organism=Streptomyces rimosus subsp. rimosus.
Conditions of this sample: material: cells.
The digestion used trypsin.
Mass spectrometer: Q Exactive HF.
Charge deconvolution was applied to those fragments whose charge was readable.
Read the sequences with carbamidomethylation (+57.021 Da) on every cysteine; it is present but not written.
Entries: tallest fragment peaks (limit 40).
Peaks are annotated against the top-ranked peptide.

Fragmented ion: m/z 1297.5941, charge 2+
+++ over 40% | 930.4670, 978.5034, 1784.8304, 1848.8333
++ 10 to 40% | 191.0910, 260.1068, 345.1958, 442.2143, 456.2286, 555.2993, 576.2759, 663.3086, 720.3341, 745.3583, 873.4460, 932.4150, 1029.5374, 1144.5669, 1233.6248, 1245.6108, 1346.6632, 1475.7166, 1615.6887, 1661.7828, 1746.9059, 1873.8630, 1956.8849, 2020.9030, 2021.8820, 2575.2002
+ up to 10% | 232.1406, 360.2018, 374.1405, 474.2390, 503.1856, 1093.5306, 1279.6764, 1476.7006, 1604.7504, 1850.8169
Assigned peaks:
* 232.1406 = y2
* 260.1068 = b3
* 360.2018 = y3
* 374.1405 = int(PM[Oxidation]E)
* 456.2286 = b5-H2O
* 474.2390 = b5
* 503.1856 = int(PM[Oxidation]EE)
* 555.2993 = b6-H2O
* 576.2759 = y5
* 663.3086 = y6
* 745.3583 = b8
* 873.4460 = y8
* 930.4670 = y9
* 1029.5374 = y10
* 1144.5669 = y11
* 1245.6108 = y12
* 1346.6632 = y13
* 1475.7166 = y14
* 1604.7504 = y15
* 1784.8304 = y17-CH4SO
* 1848.8333 = y17
* 1956.8849 = y19-CH4SO
* 2020.9030 = y19
Best hit: MAGLTVGDPM[Oxidation]EETTDVGPLSSEQGR as its M+1 isotope [98%]
Modifications: oxidation on M10
Chemical formula: C105H173N29O43S2
Calculated mass: 2592.1683 Da
Cleavages seen: 16 of 24
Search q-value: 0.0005
Observed mass: 2593.174 Da (M+1 peak)